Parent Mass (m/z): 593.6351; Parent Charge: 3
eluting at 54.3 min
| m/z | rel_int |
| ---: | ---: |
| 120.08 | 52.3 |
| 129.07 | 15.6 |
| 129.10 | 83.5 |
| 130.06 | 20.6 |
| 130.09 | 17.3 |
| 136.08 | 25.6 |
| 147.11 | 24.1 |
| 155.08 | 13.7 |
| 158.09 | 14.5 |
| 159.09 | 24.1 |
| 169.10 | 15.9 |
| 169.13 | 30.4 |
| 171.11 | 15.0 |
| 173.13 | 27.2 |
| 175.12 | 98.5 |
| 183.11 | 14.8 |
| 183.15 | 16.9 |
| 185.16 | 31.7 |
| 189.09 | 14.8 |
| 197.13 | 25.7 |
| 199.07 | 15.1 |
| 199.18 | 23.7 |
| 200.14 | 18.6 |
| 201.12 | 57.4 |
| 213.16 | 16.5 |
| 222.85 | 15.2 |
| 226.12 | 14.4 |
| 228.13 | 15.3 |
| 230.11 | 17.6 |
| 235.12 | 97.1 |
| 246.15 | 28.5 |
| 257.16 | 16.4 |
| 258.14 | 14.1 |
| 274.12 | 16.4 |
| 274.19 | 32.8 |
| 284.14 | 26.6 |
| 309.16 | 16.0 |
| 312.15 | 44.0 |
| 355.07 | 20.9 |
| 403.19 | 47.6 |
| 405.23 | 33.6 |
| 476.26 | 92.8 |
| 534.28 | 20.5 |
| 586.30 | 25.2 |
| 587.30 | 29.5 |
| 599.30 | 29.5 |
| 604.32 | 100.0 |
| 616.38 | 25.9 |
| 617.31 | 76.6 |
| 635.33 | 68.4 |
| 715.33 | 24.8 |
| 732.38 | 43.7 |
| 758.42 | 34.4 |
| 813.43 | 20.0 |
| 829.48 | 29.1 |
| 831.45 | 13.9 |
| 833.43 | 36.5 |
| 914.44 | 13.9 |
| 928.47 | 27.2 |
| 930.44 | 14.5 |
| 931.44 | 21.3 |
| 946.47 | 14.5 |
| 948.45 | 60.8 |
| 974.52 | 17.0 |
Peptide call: HPWITPVDTQQAMVR, very strong, 99%
PTMs: none | Precursor error: -5.6 ppm | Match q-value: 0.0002 | Source protein: Death-associated protein kinase 2 (Dapk2, Q8VDF3) | Protein positions: 282-296 | Neutral mass: 1777.883 Da
Ions assigned:
* 604.32 = y5
* 175.12 = y1
* 235.12 = b2
* 476.26 = y4
* 617.31 = b5-H2O
* 635.33 = b5
* 948.45 = y8
* 403.19 = b3-H2O
* 312.15 = internal PVD
* 732.38 = b6
* 833.43 = y7
* 405.23 = y3
* 274.19 = y2
* 169.13 = internal PV-CO
* 587.30 = y5-NH3
* 928.47 = b8-H2O
* 284.14 = internal PW
* 197.13 = internal PV
* 159.09 = immonium W
* 931.44 = y8-NH3
* 534.28 = b4
* 813.43 = b7-H2O
* 230.11 = internal TQ
* 257.16 = y2-NH3
* 309.16 = b5-H2O++
* 158.09 = y1-NH3
* 930.44 = y8-H2O
* 946.47 = b8
* 831.45 = b7

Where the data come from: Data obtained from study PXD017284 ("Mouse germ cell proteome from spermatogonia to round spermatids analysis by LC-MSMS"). The sample was obtained from Mus musculus. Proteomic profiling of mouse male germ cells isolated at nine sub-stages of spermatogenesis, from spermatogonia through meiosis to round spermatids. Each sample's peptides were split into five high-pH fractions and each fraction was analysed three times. Digested with trypsin. The peptide ions were fragmented by HCD; the mass spectrometer was Q Exactive HF.